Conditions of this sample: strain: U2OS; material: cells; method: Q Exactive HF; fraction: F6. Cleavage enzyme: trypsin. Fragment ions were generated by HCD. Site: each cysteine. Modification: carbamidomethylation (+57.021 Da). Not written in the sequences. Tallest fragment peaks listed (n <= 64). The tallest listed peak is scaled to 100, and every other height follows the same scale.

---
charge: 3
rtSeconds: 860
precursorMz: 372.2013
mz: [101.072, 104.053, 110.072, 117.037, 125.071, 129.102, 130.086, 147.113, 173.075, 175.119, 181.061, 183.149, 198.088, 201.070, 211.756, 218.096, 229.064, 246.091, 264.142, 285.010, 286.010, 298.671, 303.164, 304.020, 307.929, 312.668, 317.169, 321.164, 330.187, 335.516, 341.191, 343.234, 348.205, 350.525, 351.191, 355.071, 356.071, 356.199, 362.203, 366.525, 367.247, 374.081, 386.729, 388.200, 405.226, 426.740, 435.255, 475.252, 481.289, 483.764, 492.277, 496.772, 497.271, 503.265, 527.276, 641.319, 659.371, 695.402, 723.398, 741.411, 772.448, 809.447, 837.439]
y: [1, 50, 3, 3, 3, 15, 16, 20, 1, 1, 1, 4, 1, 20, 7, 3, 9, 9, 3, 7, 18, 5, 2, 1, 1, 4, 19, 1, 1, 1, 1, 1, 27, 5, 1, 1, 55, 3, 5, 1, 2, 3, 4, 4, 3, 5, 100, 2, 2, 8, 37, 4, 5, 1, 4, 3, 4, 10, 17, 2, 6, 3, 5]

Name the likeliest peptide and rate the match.
MNPLRCPVK
Est. probability: 99%
Not ruled out: none found

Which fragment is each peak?
147.113 = y_1 | 343.234 = y_3 | 503.265 = y_4 | 659.371 = y_5 | 330.187 = y_5²⁺ | 772.448 = y_6 | 386.729 = y_6²⁺ | 435.255 = y_7²⁺ | 492.277 = y_8²⁺ | 246.091 = b_2 | 129.102 = y_1-H2O | 130.086 = y_1-NH3 | 426.740 = y_7-NH3²⁺ | 483.764 = y_8-NH3²⁺ | 229.064 = b_2-NH3 | 218.096 = a_2 | 366.525 = parent-NH3³⁺ | 367.247 = PLR internal | 481.289 = NPLR internal | 527.276 = PLRC internal | 723.398 = PLRCPV internal | 104.053 = imm. M

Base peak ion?
m/z 435.255 is identified as y_7²⁺, representing the last 7 residues (PLRCPVK), charge 2+.

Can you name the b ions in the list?
b2.

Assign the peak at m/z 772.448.
At m/z 772.448 the ion is y_6, which denotes the last 6 residues (LRCPVK), charge 1+.

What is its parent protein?
Zinc finger MYM-type protein 3 (ZMYM3, Q14202), residues 1290 to 1298.